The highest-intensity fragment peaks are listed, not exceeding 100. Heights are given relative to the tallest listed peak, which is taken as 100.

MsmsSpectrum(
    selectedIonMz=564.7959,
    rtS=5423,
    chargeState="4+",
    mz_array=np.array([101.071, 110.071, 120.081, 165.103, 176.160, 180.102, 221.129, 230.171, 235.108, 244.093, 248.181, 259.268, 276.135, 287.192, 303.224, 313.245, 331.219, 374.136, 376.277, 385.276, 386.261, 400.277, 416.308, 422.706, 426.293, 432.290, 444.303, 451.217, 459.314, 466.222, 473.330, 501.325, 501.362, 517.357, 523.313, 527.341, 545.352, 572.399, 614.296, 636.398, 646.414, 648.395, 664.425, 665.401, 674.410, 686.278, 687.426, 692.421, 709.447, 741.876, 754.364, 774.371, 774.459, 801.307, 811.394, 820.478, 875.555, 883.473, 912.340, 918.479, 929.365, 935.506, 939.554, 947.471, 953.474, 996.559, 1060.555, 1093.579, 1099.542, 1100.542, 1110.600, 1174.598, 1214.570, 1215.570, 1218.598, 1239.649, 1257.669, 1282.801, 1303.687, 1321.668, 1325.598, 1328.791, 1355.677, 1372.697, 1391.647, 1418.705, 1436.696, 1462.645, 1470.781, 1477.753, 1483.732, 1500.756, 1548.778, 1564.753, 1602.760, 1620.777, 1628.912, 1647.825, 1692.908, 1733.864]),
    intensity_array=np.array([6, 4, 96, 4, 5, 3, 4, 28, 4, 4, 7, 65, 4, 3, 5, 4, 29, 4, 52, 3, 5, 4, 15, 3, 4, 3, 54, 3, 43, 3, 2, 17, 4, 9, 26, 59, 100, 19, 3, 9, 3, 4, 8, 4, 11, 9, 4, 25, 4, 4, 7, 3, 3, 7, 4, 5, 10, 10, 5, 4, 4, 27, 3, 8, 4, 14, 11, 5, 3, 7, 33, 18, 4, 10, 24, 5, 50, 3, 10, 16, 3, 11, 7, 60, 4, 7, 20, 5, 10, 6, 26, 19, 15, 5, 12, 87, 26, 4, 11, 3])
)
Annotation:
ion	m/z
y1 +K(tmt)	376.28
y2 +M(ox)	523.31
y3 +L	636.40
y6 +SSD(na)	947.47
y7 +L	1060.56
y8 +N	1174.60
y9 +F	1321.67
y10 +D	1436.70
y11 +Q	1564.75
b1 +(tmt)-T	331.22
b2 +I	444.30
b3 +T	545.35
b4 +F	692.42
b5 +Q	820.48
b6 +D	935.51
b12	1620.78
b13 +L	1733.86
y2-CH4SO	459.31
y3-CH4SO	572.40
y6-CH4SO	883.47
y7-CH4SO	996.56
y8-CH4SO	1110.60
y9-CH4SO	1257.67
y10-CH4SO	1372.70
y11-CH4SO	1500.76
y11-NH3^2	774.37
y12-CH4SO	1647.83
b2-H2O	426.29
b3-H2O	527.34
b4-H2O	674.41
b6-NH3	918.48
b12-H2O	1602.76
a1	303.22
a2	416.31
a3	517.36
a4	664.43
QD internal	244.09
FQ internal	276.14
Q immonium	101.07
F immonium	120.08
intact tag	230.17
Assignment: (tmt)-TITFQDFNLSSDLM(ox)K(tmt) plus a sodium ion in place of a proton (+21.982 Da), site not determined (strong)
Protein match: DEAD-box ATP-dependent RNA helicase CshA (cshA, P96614) | Species: Bacillus subtilis

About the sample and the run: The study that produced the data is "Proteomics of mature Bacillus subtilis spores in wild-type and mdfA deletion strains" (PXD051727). Origin (species): Bacillus subtilis PY79. Recorded for this sample: strain: PY79; material: mature spores; extract: high pH reversed-phase peptide fraction; fraction: 6. Protease: trypsin. Instrument of acquisition: Orbitrap Fusion.